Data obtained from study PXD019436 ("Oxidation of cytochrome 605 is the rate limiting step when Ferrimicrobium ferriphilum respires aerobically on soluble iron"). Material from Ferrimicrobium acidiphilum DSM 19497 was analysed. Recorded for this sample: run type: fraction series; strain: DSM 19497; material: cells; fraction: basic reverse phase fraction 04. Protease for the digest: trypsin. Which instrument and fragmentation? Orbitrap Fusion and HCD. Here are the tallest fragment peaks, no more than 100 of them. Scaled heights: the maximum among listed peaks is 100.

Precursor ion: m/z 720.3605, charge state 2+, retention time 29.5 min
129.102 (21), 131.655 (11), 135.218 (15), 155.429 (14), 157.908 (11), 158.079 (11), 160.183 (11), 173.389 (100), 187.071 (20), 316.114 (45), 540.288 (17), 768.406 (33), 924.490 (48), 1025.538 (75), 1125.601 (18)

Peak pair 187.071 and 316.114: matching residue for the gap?
The distance between the peaks is 129.043, which fits the residue mass of glutamate (E), 129.043.

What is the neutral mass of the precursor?
Applying (m/z − 1.00728) × 2 yields 1438.706 Da.

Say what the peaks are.
| m/z | ion |
|---|---|
| 1025.538 | y(9) |
| 924.490 | y(8) |
| 316.114 | b(3) |
| 768.406 | y(6) |
| 187.071 | b(2) |
| 540.288 | y(4) |

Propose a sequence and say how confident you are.
1) DAEVTGVDIDLHR (almost certain)

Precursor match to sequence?
The calculated value is m/z 720.3599, and the resulting error is +0.9 ppm.